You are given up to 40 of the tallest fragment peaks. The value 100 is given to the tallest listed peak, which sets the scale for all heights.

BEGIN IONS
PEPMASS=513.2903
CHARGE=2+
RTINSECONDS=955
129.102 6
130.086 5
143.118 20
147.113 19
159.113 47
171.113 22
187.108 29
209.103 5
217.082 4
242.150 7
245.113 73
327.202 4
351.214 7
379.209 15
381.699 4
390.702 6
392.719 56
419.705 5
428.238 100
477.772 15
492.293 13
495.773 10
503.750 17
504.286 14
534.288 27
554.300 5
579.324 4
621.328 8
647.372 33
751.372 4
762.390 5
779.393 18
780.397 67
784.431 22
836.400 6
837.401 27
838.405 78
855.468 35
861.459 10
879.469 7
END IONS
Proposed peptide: AVAHLSNSVK
Confidence: 99%
Other possibilities: none in contention
PTMs: none
Elemental formula: C44H76N14O14
Calculated mass: 1024.5665 Da
Mass error: -0.5 ppm
Backbone bonds with an ion: 8 of 9
Stretches of unproven order: N7-S8
Fragment matches: 428.238 (y8^2), 780.397 (b8), 392.719 (y7^2), 159.113 (SV-CO internal), 855.468 (y8), 647.372 (y6), 187.108 (SV internal), 534.288 (y5), 171.113 (b2), 784.431 (y7), 143.118 (a2), 147.113 (y1), 379.209 (b4), 477.772 (y9^2), 504.286 (p-H2O^2), 492.293 (b5), 861.459 (b9-H2O), 351.214 (a4), 879.469 (b9), 242.150 (b3), 390.702 (b8^2), 129.102 (y1-H2O), 209.103 (AH internal), 130.086 (y1-NH3), 762.390 (b8-H2O), 381.699 (b8-H2O^2), 579.324 (b6)

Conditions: Dissociation method: HCD. The peptides are synthetic standards.